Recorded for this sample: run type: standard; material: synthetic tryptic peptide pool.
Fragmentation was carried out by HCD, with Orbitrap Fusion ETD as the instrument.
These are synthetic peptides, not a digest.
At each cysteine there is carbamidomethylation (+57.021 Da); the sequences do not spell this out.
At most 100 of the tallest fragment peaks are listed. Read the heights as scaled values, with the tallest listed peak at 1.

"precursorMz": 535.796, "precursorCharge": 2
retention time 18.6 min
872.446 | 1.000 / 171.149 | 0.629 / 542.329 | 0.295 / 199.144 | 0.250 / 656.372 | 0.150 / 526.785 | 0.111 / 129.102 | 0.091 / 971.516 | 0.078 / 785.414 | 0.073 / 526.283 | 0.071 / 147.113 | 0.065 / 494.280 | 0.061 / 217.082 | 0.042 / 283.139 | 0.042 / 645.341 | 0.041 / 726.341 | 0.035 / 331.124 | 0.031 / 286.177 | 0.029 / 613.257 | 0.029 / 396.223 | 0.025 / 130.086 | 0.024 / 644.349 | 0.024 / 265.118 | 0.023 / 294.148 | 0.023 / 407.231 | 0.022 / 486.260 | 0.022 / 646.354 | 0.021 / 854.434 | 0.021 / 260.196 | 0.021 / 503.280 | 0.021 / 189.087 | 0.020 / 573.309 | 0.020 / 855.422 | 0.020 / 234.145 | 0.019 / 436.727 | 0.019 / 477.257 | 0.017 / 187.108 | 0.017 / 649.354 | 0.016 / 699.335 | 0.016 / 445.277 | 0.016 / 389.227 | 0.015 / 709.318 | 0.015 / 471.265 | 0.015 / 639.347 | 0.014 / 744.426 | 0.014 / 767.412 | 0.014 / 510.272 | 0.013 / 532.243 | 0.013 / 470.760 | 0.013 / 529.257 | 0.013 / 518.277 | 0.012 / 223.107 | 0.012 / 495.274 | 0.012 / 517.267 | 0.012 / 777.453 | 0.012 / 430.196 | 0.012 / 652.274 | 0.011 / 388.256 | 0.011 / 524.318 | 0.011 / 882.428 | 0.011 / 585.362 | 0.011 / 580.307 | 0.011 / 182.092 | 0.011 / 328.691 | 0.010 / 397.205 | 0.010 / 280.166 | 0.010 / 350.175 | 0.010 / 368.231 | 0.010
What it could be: {"VVSENPGQIK": "99%"}
Modified residues: none
Formula: C46H79N13O16
Calculated mass: 1069.5768 Da
Share of listed intensity explained: 82%
Observed mass: 1069.577 Da
Termini: one end was not made by the enzyme
Residues the ladder does not order: none
Fragment annotation: {"129.102": "y1-H2O", "130.086": "y1-NH3", "147.113": "y1", "171.149": "a2", "187.108": "VS internal", "189.087": "SE-CO internal", "199.144": "b2", "217.082": "SE internal", "260.196": "y2", "283.139": "PGQ internal", "286.177": "b3", "328.691": "y6^2", "331.124": "SEN internal", "388.256": "y3", "396.223": "PGQI internal", "397.205": "b4-H2O", "430.196": "VSEN internal", "436.727": "y8^2", "445.277": "y4", "477.257": "y9-H2O^2", "486.260": "y9^2", "526.785": "parent-H2O^2", "529.257": "b5", "542.329": "y5", "639.347": "y6-NH3", "656.372": "y6", "785.414": "y7", "854.434": "y8-H2O", "855.422": "y8-NH3", "872.446": "y8", "971.516": "y9"}